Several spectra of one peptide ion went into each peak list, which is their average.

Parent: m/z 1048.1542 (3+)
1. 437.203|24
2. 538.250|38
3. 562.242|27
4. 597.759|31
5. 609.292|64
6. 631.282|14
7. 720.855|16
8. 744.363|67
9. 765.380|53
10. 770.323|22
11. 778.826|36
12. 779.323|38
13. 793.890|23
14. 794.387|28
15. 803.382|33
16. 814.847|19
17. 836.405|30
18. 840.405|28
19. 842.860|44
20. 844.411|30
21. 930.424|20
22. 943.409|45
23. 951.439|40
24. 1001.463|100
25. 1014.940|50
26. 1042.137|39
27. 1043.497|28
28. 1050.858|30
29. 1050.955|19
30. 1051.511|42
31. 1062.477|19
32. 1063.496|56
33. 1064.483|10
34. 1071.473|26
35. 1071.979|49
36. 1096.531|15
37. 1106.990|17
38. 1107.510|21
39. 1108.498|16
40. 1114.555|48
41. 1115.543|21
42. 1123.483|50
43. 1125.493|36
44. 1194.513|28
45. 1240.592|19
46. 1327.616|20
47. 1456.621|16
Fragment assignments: 437.203 y3 +FDR | 538.250 y4 +T | 609.292 y5 +A | 765.380 y7 +GV | 836.405 y8 +A | 951.439 y9 +D | 1123.483 y11 +N(+0.98)G | 562.242 y11++ | 1194.513 y12 +A | 597.759 y12++ | 778.826 y15++ +TC(+57.02)T | 842.860 y17++ +GA | 1014.940 y21++ | 1071.473 y22++ +L | 1106.990 y23++ +A | 631.282 b6 | 744.363 b7 +L | 930.424 b9 +DA | 1001.463 b10 +A | 1114.555 b11 +L | 770.323 y15-NH3++ | 1062.477 y22-H2O++ | 1096.531 b11-H2O | 1240.592 b13-H2O | 1327.616 b14-H2O | 1042.137 precursor-H2O+++ | 779.323 y15++ isotope | 1071.979 y22++ isotope | 1107.510 y23++ isotope | 1115.543 b11 isotope
Ranked matches:
1. LAETDTLDAALGSSLGATC(+57.02)TAN(+0.98)GDAGVATFDR, 0.90
Elemental formula: C129H208N36O53S | Backbone bonds with an ion: 15 of 31 | Order not shown by the fragments: L1-T6, D8-A9, G12-L15, G16-A17, T18-T20, N22-G23, G26-V27, F30-R32

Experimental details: Biological source: Zea mays. Fragmentation was done with CID.